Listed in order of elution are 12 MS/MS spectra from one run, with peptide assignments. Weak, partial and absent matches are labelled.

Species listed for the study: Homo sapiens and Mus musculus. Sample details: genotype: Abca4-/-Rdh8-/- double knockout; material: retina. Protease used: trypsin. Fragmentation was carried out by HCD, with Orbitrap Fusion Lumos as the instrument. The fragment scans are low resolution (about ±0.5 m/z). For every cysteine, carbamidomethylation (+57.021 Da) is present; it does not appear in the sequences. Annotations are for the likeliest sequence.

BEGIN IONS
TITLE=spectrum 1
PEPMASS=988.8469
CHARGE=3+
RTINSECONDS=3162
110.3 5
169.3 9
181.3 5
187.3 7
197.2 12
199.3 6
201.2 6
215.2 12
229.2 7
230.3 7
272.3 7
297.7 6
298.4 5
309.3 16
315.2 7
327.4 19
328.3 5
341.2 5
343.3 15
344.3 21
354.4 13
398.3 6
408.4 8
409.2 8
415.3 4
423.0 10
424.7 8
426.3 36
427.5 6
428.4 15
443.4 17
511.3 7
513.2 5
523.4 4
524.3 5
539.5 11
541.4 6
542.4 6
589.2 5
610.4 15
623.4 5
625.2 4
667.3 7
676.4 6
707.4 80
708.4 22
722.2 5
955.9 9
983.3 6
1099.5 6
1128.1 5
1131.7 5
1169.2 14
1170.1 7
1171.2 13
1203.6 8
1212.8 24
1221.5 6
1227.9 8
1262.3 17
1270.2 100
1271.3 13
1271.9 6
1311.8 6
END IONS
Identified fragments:
* 272.3 = y2 +PR
* 343.3 = y3 +A
* 513.2 = y5 +AV
* 610.4 = y6 +P
* 707.4 = y7 +P
* 354.4 = y7++
* 423.0 = y8++ +H
* 1131.7 = y11 +SAE
* 1171.2 = y23++
* 1270.2 = y25++ +PT
* 955.9 = y28+++ +PTQ
* 197.2 = b2 +VP
* 426.3 = b4 +TQ
* 523.4 = b5 +P
* 1262.3 = b25++
* 1311.8 = b26++ +V
* 1212.8 = y24-H2O++
* 1169.2 = b23-H2O++
* 169.3 = a2
* 708.4 = y7 13C
Proposed sequence: VPTQPTSGPVPTTQ[+0.9840]IQEASAEHPPAVAPR
Reliability: 35%
Other candidates: VPTQPTSGPVPTTQIQ[+0.9840]EASAEHPPAVAPR (prob. 30%); VPTQPTSGPVPTTQIQEASAEHPPAVAPR isolated at M+1 (prob. 10%)

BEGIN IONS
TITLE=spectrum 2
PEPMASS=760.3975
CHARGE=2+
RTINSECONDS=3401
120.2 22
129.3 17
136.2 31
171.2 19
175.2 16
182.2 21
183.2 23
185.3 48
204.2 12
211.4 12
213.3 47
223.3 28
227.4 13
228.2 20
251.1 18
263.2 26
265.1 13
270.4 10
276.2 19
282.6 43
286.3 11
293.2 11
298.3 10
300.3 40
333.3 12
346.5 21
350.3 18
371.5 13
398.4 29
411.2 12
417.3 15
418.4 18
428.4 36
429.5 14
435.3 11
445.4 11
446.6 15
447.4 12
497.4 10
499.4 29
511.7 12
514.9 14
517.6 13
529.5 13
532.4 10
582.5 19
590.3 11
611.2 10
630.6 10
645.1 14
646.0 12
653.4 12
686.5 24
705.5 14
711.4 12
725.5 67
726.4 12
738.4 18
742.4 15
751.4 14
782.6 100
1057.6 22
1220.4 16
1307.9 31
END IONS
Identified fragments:
* 175.2 = y1 +R
* 371.5 = y3 +PV
* 428.4 = y4 +G
* 499.4 = y5 +A
* 725.5 = y7 +PE
* 782.6 = y8 +G
* 1057.6 = y10 +FQ
* 529.5 = y10++
* 611.2 = y11++ +Y
* 1307.9 = y12 +S
* 213.3 = b2 +VL
* 300.3 = b3 +S
* 738.4 = b6 +YFQ
* 445.4 = b4-H2O
* 185.3 = a2
* 435.3 = a4
* 582.5 = a5
* 751.4 = precursor-H2O++
* 120.2 = imm F
* 136.2 = imm Y
* 429.5 = y4 13C
* 726.4 = y7 13C
Proposed sequence: VLSYFQGPEAGPVR
Reliability: 99%

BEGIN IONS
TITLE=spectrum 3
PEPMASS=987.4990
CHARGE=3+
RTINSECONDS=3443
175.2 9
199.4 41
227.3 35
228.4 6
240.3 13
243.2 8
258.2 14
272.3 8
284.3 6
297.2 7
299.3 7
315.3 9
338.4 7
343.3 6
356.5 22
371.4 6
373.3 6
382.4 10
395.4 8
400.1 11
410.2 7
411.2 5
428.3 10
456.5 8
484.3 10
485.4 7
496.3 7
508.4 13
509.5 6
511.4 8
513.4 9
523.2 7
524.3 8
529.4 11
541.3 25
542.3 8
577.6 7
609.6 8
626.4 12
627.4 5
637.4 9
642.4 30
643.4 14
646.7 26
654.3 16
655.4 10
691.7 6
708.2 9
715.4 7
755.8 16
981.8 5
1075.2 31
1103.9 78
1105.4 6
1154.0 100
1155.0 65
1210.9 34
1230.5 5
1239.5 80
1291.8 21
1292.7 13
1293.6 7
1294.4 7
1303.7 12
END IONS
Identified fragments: nothing assigned
Proposed sequence: no confident match

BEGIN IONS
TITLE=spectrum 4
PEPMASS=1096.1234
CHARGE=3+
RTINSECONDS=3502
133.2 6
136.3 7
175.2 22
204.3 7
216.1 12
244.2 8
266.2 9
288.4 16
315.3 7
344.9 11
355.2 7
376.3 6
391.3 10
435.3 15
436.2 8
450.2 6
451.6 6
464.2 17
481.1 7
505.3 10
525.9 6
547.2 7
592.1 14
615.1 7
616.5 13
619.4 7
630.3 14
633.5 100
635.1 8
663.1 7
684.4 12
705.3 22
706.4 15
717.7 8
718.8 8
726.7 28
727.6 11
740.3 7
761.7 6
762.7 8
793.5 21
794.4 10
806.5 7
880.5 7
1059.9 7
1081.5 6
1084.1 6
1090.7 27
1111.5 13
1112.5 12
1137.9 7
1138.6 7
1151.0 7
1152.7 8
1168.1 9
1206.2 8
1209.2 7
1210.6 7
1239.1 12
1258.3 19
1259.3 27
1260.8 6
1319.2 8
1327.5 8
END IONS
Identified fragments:
* 175.2 = y1 +R
* 288.4 = y2 +L
* 435.3 = y3 +F
* 633.5 = y5 +PT
* 793.5 = y6 +C
* 880.5 = y7 +S
* 1111.5 = y9 +CA
* 464.2 = b3 +YYH
* 592.1 = b4 +Q
* 705.3 = b5 +L
* 806.5 = b6 +T
* 1152.7 = b9 +EGC
* 726.7 = b12++ +GNE
* 762.7 = b13++ +A
* 1168.1 = b19++
* 1138.6 = y19-H2O++
* 794.4 = y6 13C
* 1112.5 = y9 13C
Proposed sequence: YYHQLTEGCGNEACTNEFCASCPTFLR isolated at M+1
Reliability: 80%

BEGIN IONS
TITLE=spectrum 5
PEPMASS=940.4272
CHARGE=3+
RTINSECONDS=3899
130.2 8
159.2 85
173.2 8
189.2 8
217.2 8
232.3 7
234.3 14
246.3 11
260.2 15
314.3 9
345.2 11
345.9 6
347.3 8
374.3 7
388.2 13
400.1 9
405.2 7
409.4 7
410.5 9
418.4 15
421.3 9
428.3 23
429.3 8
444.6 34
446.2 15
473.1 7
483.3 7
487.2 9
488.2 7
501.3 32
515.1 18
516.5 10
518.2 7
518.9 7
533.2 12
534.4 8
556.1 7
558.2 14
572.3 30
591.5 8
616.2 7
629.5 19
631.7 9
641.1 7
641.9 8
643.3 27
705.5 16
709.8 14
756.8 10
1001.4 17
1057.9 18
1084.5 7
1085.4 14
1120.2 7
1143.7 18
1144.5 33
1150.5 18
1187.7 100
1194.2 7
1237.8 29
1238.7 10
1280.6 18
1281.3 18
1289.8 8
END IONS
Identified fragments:
* 234.3 = y2 +SK
* 347.3 = y3 +L
* 444.6 = y4 +P
* 629.5 = y6 +AN
* 1001.4 = y18++
* 1187.7 = y22++
* 1280.6 = y23++ +W
* 173.2 = b2 +DG
* 260.2 = b3 +S
* 446.2 = b4 +W
* 533.2 = b5 +S
* 705.5 = b7 +GD
* 410.5 = b8++ +N
* 516.5 = b10++ +PD
* 130.2 = y1-NH3
* 217.2 = y2-NH3
* 428.3 = b4-H2O
* 572.3 = b6-H2O
* 232.3 = a3
* 418.4 = a4
* 159.2 = imm W
* 429.3 = b4-H2O 13C
Proposed sequence: DGSWSGDNPDSPWHPESPQ[+0.9840]LANPLSK
Reliability: 65%
Other candidates: DGSWSGDN[+0.9840]PDSPWHPESPQLANPLSK (prob. 15%)
Localization is not certain.

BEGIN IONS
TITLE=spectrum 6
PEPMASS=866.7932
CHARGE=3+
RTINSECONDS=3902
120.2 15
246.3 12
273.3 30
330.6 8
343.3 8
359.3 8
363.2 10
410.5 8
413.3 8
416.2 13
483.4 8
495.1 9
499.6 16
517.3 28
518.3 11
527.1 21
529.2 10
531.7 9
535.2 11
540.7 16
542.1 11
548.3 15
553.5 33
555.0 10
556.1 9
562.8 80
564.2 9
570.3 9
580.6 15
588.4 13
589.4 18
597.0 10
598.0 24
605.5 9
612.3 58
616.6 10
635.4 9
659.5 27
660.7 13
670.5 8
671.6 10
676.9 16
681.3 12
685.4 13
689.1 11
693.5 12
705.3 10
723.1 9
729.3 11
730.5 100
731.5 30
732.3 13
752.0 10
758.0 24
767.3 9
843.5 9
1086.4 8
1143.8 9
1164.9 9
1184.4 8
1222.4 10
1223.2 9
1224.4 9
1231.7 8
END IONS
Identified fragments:
* 246.3 = y2 +VK
* 359.3 = y3 +L
* 416.2 = y4 +G
* 517.3 = y5 +T
* 588.4 = y6 +A
* 659.5 = y7 +A
* 730.5 = y8 +A
* 843.5 = y9 +I
* 689.1 = y15++
* 273.3 = b2 +[+43.0058]-TK
* 413.3 = b7++
* 527.1 = b10++ +LGG
* 612.3 = b12++ +AV
* 685.4 = b13++ +F
* 529.2 = b16+++ +SGA
* 548.3 = b17+++ +G
* 553.5 = b11-H2O++
* 562.8 = b11++ or y13-H2O++
* 729.3 = b14++ or y16-H2O++
* 120.2 = imm F
* 518.3 = y5 13C
* 731.5 = y8 13C
Proposed sequence: [+43.0058]-TKEQASHLGGAVFSGAGNIAAATGLVK
Reliability: 45%
Other candidates: TK[+43.0058]EQASHLGGAVFSGAGNIAAATGLVK (prob. 35%)
Localization is not certain.

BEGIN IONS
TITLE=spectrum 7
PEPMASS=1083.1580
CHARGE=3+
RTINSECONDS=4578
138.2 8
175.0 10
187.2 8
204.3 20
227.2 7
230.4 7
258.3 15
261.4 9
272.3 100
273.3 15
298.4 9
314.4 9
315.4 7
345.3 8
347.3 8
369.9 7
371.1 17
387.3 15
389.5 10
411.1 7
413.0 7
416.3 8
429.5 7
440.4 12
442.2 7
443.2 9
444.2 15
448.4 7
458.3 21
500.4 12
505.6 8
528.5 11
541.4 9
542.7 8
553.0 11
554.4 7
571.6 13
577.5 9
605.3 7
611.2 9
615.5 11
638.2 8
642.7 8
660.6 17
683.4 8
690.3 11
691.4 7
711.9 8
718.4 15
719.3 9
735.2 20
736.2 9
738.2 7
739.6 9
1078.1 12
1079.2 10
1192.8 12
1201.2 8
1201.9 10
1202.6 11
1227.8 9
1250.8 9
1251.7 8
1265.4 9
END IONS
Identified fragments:
* 175.0 = y1 +R
* 272.3 = y2 +P
* 387.3 = y3 +D
* 660.6 = y6 +GSE
* 638.2 = y11++
* 1202.6 = y22++
* 258.3 = b2 +QE
* 500.4 = b4 +NQ
* 611.2 = b5-H2O
* 230.4 = a2
Proposed sequence: QENQENVGVSGLEQLGCEFQLPEGSEDPR isolated at M+2
Reliability: 20%
Other candidates: QENQEN[+0.9840]VGVSGLEQLGCEFQLPEGSEDPR isolated at M+1 (prob. 15%); QENQENVGVSGLEQLGCEFQ[+0.9840]LPEGSEDPR isolated at M+1 (prob. 5%); QEN[+0.9840]QENVGVSGLEQLGCEFQLPEGSEDPR isolated at M+1 (prob. 5%)
The extra dalton could be deamidation or an isotope peak.

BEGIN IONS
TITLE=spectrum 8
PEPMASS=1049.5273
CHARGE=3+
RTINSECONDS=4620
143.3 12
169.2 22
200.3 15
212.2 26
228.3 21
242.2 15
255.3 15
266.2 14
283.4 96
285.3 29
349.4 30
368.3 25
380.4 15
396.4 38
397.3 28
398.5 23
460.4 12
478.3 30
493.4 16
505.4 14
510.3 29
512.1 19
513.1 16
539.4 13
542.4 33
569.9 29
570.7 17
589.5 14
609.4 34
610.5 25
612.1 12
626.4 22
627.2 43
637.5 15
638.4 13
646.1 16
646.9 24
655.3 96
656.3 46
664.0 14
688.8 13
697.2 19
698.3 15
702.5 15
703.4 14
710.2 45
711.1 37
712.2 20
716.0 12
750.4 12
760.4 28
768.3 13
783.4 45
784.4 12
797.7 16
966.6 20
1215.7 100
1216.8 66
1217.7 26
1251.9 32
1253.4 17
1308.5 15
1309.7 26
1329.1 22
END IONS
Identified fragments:
* 349.4 = y3 +SDK
* 478.3 = y4 +E
* 609.4 = y5 +M
* 710.2 = y6 +T
* 1215.7 = y11
* 542.4 = b4
* 783.4 = b6 +LQ
* 569.9 = b9++ +LQN
* 1251.9 = b10 +L
* 626.4 = b10++
* 460.4 = y4-H2O
* 637.5 = b5-H2O
* 655.3 = b5 or b11++
* 784.4 = b6 13C
* 1216.8 = y11 13C
Proposed sequence: FQEHLQLQNLGINPANIGFSTLTMESDK isolated at M+1
Reliability: 75%
Other candidates: FQEHLQLQNLGINPAN[+0.9840]IGFSTLTMESDK (prob. 10%)
The extra dalton could be deamidation or an isotope peak.

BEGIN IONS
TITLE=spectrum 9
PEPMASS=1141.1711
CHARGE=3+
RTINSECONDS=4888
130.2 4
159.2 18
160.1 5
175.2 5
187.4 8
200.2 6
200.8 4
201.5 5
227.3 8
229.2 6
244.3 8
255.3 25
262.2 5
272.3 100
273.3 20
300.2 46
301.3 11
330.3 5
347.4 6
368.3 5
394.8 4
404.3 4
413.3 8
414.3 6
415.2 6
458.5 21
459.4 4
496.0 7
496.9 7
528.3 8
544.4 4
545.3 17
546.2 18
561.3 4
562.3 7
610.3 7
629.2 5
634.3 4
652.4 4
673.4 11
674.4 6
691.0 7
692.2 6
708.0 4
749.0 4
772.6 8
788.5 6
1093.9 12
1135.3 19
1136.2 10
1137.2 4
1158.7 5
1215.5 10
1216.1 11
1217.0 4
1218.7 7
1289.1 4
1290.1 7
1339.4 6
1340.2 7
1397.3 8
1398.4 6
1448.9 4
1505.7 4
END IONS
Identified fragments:
* 175.2 = y1 +R
* 262.2 = y2 +S
* 458.5 = y4 +PV
* 545.3 = y5 +S
* 673.4 = y6 +K
* 788.5 = y7 +D
* 394.8 = y7++
* 1218.7 = y11
* 749.0 = y13++ +DY
* 1215.5 = y20++
* 1289.1 = y21++ +F
* 1397.3 = y23++ +DT
* 300.2 = b2 +WI
* 413.3 = b3 +L
* 528.3 = b4 +D
* 244.3 = y2-H2O
* 272.3 = a2
* 1093.9 = y18++ or b17-H2O++
* 1135.3 = precursor-H2O+++
* 159.2 = imm W
* 459.4 = y4 13C
* 674.4 = y6 13C
Proposed sequence: WILDTDTFNEWMN[+0.9840]EEDYEVSDDKSPVSR
Reliability: 55%
Other candidates: WILDTDTFNEWMNEEDYEVSDDKSPVSR isolated at M+1 (prob. 10%); WILDTDTFN[+0.9840]EWMNEEDYEVSDDKSPVSR (prob. 10%)

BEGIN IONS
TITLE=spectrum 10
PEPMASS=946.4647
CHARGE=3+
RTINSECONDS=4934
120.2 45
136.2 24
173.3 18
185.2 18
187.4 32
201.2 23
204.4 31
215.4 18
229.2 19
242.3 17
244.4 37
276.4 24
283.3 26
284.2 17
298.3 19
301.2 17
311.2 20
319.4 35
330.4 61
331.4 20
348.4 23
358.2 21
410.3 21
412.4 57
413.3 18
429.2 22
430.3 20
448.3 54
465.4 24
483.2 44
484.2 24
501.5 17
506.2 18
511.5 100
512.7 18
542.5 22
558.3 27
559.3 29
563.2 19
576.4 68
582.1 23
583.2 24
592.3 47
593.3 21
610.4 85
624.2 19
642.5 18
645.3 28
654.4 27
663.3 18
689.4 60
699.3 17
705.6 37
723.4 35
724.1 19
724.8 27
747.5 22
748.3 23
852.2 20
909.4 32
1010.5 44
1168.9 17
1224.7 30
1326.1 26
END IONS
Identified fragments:
* 204.4 = y2 +GK
* 319.4 = y3 +D
* 448.3 = y4 +E
* 576.4 = y5 +Q
* 689.4 = y6 +L
* 909.4 = y8 +GY
* 1010.5 = y9 +T
* 506.2 = y9++
* 1224.7 = y11 +TI
* 663.3 = y12++ +T
* 201.2 = b2 +VT
* 348.4 = b3 +F
* 511.5 = b4 +Y
* 610.4 = b5 +V
* 723.4 = b6 +L
* 301.2 = y3-H2O
* 559.3 = y5-NH3
* 330.4 = b3-H2O
* 592.3 = b5-H2O
* 705.6 = b6-H2O
* 747.5 = b13-H2O++
* 173.3 = a2
* 120.2 = imm F
* 136.2 = imm Y
* 593.3 = b5-H2O 13C
Proposed sequence: VTFYVLENGQCSLTTITGYLQEDGK isolated at M+1
Reliability: 75%
Other candidates: VTFYVLEN[+0.9840]GQCSLTTITGYLQEDGK (prob. 25%)
The extra dalton could be deamidation or an isotope peak.

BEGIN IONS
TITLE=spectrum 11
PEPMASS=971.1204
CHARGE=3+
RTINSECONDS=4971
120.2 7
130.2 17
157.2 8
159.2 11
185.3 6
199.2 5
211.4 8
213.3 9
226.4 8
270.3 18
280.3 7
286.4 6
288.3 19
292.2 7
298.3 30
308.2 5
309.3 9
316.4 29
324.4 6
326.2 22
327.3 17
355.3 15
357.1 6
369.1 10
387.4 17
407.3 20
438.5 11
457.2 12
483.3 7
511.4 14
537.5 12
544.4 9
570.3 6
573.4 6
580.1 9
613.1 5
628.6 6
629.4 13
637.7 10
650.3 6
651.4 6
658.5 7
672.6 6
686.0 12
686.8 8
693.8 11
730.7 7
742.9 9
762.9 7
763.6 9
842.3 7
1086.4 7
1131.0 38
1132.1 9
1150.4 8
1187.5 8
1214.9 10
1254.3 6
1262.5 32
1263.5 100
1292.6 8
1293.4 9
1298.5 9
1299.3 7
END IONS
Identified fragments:
* 407.3 = y3 +PYK
* 544.4 = y4 +H
* 438.5 = y7++ +PFS
* 672.6 = y17+++
* 1086.4 = y19++ +GV
* 1214.9 = y22++ +GAE
* 1263.5 = y23++ +P
* 316.4 = b2 +EW
* 387.4 = b3 +A
* 658.5 = b13++
* 130.2 = y1-NH3
* 1254.3 = y23-H2O++
* 298.3 = b2-H2O
* 288.3 = a2
* 120.2 = imm F
* 159.2 = imm W
Proposed sequence: EWAPGAEGVFLTGEFSGWN[+0.9840]PFSHPYK
Reliability: 50%
Other candidates: EWAPGAEGVFLTGEFSGWNPFSHPYK isolated at M+1 (prob. 10%)
The extra dalton could be deamidation or an isotope peak.

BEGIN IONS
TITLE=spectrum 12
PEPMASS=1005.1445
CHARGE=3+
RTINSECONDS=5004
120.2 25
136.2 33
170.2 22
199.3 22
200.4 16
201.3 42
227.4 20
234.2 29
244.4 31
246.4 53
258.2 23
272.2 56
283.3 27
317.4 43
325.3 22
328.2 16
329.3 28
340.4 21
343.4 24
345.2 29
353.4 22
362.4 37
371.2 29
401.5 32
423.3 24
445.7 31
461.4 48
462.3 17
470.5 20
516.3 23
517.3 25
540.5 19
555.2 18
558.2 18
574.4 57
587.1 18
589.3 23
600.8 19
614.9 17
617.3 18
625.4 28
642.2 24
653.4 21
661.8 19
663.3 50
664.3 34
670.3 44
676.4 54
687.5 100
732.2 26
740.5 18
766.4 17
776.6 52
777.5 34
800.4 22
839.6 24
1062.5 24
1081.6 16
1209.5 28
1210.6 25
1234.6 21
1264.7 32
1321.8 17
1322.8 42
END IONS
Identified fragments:
* 401.5 = y3 +LLR
* 516.3 = y4 +D
* 663.3 = y5 +F
* 776.6 = y6 +I
* 445.7 = y7++ +I
* 1234.6 = y10 +ESE
* 1321.8 = y22++
* 272.2 = b3 +EAA
* 371.2 = b4 +V
* 317.4 = b6++ +DF
* 625.4 = b11++
* 1062.5 = b19++
* 353.4 = b4-H2O
* 201.3 = b2 or y3++
* 732.2 = y12++ or b13++
* 120.2 = imm F
* 136.2 = imm Y
* 777.5 = y6 13C
Proposed sequence: EAAVDFSNYHDVN[+0.9840]SVEESEIIFDLLR isolated at M+1
Reliability: 55%
Other candidates: EAAVDFSN[+0.9840]YHDVNSVEESEIIFDLLR isolated at M+1 (prob. 30%)